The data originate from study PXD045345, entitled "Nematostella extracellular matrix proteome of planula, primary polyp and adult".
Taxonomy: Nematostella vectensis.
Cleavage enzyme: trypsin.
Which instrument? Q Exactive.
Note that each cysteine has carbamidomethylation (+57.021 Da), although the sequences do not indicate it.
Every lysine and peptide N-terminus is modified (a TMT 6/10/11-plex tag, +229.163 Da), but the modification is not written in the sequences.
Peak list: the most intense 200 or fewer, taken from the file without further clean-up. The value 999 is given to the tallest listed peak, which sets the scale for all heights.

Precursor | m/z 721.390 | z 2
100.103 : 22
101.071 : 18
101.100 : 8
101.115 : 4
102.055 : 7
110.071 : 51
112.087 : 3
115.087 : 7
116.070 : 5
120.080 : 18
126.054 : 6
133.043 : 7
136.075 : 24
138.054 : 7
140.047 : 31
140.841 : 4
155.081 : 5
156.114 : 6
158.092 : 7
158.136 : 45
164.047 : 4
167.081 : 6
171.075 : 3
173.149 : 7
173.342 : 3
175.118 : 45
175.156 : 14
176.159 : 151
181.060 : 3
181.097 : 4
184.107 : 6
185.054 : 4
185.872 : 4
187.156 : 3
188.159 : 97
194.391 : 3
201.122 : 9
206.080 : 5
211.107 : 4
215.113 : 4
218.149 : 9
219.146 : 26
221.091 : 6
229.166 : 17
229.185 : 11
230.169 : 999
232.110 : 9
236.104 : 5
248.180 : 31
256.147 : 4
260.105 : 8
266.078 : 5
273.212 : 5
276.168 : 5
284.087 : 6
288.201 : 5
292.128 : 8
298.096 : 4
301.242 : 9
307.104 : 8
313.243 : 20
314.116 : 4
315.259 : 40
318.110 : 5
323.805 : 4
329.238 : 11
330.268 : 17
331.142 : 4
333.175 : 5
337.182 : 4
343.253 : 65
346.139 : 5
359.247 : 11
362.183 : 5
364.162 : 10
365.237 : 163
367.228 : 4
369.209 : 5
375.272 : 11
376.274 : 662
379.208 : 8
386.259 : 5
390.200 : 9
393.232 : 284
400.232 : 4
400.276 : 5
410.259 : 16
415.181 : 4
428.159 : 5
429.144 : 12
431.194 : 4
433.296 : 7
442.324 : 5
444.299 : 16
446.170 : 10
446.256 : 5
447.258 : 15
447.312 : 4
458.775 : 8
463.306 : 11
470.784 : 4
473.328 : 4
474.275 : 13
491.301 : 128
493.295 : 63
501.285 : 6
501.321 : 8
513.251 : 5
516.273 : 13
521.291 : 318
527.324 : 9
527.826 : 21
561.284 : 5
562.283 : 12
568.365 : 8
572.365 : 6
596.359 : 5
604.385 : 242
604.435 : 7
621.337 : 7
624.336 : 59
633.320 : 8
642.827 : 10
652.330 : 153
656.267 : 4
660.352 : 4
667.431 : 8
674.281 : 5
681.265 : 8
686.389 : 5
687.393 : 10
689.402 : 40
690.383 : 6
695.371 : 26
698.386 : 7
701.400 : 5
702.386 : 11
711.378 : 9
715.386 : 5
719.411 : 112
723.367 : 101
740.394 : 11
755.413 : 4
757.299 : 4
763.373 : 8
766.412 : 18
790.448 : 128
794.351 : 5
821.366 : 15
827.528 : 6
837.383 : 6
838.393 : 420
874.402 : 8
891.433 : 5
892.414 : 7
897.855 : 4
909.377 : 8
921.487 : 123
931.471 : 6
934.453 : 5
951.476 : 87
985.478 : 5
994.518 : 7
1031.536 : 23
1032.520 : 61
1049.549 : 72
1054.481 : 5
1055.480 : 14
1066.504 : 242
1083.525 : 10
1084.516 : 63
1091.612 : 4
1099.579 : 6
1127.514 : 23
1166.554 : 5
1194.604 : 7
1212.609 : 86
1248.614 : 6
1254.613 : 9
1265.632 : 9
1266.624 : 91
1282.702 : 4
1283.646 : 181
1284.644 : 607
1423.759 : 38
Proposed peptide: YQMADIDK
Probability: 99%
PTMs: only the fixed ones | Chemical formula: C58[13C]8H106N12[15N]2O19S | Calculated monoisotopic mass: 1440.7688 Da | Backbone bonds with an ion: 7 of 7 | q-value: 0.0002 | Organism: Nematostella vectensis | Measured neutral mass: 1440.765 Da | Residues the ladder does not order: none
Peak labels: 230.169 cleaved tag | 376.274 y1 | 838.393 b5 | 521.291 b2 | 393.232 b1 | 604.385 y3 | 1066.504 b7 | 365.237 a1 | 652.330 b3 | 790.448 y5 | 491.301 y2 | 921.487 y6 | 719.411 y4 | 723.367 b4 | 951.476 b6 | 1049.549 y7 | 493.295 a2 | 1032.520 y7-NH3 | 624.336 a3 | 695.371 a4 | 136.075 Y immonium | 1031.536 y7-H2O | 101.071 Q immonium | 821.366 b5-NH3 | 516.273 y7-H2O 2+ | 474.275 y2-NH3 | 702.386 y4-NH3 | 359.247 y1-NH3 | 446.170 int. QMAD | 232.110 int. QM-CO | 260.105 int. QM | 318.110 int. MAD | 934.453 b6-NH3 | 701.400 y4-H2O | 431.194 int. MADI | 415.181 int. ADID | 331.142 int. QMA